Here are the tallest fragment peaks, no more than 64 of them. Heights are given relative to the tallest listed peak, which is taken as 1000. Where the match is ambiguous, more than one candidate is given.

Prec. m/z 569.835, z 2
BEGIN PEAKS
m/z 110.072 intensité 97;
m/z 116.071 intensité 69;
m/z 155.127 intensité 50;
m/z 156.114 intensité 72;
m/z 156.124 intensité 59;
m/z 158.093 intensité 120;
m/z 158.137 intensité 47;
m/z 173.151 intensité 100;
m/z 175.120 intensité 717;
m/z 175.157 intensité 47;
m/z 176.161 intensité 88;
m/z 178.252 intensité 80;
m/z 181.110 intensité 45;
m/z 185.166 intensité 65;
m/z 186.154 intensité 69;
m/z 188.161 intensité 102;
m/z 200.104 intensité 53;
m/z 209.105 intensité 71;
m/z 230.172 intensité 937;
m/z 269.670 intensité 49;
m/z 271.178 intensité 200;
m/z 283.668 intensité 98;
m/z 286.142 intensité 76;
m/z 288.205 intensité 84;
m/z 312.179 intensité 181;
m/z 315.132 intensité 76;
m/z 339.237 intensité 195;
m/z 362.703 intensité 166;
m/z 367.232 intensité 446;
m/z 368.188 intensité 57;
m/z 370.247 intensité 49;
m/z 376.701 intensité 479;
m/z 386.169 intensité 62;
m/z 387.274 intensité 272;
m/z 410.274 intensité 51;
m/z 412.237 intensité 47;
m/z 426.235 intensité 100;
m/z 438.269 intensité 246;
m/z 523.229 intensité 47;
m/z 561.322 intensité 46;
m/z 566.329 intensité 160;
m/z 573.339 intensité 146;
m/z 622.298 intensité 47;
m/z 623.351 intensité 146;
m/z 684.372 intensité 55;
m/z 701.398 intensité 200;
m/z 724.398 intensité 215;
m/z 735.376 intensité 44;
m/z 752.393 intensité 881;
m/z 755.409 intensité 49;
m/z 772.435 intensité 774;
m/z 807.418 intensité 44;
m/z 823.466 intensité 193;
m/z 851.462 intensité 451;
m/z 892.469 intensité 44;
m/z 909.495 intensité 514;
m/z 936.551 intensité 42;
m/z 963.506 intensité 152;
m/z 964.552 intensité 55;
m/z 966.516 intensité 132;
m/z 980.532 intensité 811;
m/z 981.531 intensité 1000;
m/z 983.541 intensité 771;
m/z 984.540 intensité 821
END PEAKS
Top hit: [TMT6plex]-HAQGEVIR, probability 0.99
Modifications: a TMT 6/10/11-plex tag on the N-terminus
Formula: C46[13C]4H84N15[15N]O14
Explained intensity: 58%
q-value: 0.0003
Source protein: Bifunctional protein GlmU (glmU, B8FY55)
Precursor neutral mass: 1137.655 Da
Order not fixed by the main ion series: none
What each peak is: y1 at 175.120; y2 at 288.205; y3 at 387.274; y5 at 573.339; y6 at 701.398; y7 at 772.435; b1 at 367.232; b2 at 438.269; b3 at 566.329; b4 at 623.351; b4²⁺ at 312.179; b5 at 752.393; b5²⁺ at 376.701; b6 at 851.462; b6²⁺ at 426.235; b7 at 964.552; y1-NH3 at 158.093; y2-NH3 at 271.178; y3-NH3 at 370.247; y6-NH3 at 684.372; y7-NH3 at 755.409; b5-NH3²⁺ at 368.188; a1 at 339.237; a2 at 410.274; a5 at 724.398; a6 at 823.466; a7 at 936.551; precursor-NH3²⁺ at 561.322; int(AQ) at 200.104; int(GEV) at 286.142; int(QGE) at 315.132; int(AQGE) at 386.169; immonium H at 110.072; whole tag at 230.172

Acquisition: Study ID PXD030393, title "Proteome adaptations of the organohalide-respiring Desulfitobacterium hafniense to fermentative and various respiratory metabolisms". The biological source of the sample is Desulfitobacterium hafniense DCB-2. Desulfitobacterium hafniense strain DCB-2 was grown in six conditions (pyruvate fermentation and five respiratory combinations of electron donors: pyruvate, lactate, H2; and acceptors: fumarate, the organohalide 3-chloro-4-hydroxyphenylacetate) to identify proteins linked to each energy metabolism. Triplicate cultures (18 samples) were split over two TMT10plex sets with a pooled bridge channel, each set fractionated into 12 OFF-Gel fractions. Experimental condition: strain: DCB-2; material: cells; extract: OFF-Gel peptide fraction; fraction: 09. The protein sample was treated with trypsin for digestion. Acquired on Orbitrap Fusion Lumos with HCD.